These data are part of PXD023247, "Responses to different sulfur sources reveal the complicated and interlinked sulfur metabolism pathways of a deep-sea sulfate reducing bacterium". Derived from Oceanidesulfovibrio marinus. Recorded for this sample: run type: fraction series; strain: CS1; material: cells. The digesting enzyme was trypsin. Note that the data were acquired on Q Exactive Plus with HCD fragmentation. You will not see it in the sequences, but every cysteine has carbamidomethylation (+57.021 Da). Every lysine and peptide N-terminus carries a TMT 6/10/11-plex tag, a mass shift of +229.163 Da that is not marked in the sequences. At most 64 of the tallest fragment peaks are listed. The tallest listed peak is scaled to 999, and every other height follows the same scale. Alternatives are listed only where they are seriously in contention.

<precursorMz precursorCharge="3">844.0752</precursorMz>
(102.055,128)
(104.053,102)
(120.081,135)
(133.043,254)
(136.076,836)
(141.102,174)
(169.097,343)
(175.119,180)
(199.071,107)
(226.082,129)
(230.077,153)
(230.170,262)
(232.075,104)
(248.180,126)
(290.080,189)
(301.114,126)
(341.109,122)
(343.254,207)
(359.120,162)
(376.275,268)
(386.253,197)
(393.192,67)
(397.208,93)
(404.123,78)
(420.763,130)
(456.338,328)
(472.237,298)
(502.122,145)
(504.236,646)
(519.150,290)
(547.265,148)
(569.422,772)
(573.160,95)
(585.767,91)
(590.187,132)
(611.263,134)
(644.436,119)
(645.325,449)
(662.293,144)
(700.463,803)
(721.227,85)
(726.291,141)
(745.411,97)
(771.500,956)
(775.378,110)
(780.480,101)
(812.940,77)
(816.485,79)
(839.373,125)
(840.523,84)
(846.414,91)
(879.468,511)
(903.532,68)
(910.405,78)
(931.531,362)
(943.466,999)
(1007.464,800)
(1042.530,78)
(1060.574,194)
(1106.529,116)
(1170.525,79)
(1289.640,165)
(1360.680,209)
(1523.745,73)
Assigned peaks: y1+ +R at 175.119, y3+ +AM(+15.99) at 393.192, y5+ +M(+15.99)A at 611.263, y6+ +D at 726.291, y7+ +L at 839.373, y8+ +A at 910.405, y9+ +P at 1007.464, y9++ at 504.236, y10+ +Y at 1170.525, y10++ at 585.767, b1+ +I at 343.254, b2+ +L at 456.338, b3+ +I at 569.422, b4+ +M at 700.463, b5+ +A at 771.500, b6+ +C at 931.531, b7+ +E at 1060.574, b9+ +ND at 1289.640, b10+ +A at 1360.680, b11+ +Y at 1523.745, y5-CH4SO+ at 547.265, y6-CH4SO+ at 662.293, y7-CH4SO+ at 775.378, y8-CH4SO+ at 846.414, y9-CH4SO+ at 943.466, y9-CH4SO++ at 472.237, y10-CH4SO+ at 1106.529, a6+ at 903.532, int(PA-CO) at 141.102, int(PA) at 169.097, int(ND) at 230.077, int(AC) at 232.075, int(CE) at 290.080, int(NDA) at 301.114, int(END-H2O) at 341.109, int(END) at 359.120, int(PALD) at 397.208, int(CEN) at 404.123, int(CEND) at 519.150, Imm-E at 102.055, Imm-M at 104.053, Imm-C(cam) at 133.043, Imm-Y at 136.076, tag ion at 230.170
Sequence: ILIMACENDAYPALDM(+15.99)AAM(+15.99)R - 0.99
Modified residues: oxidation on M16 and oxidation on M19; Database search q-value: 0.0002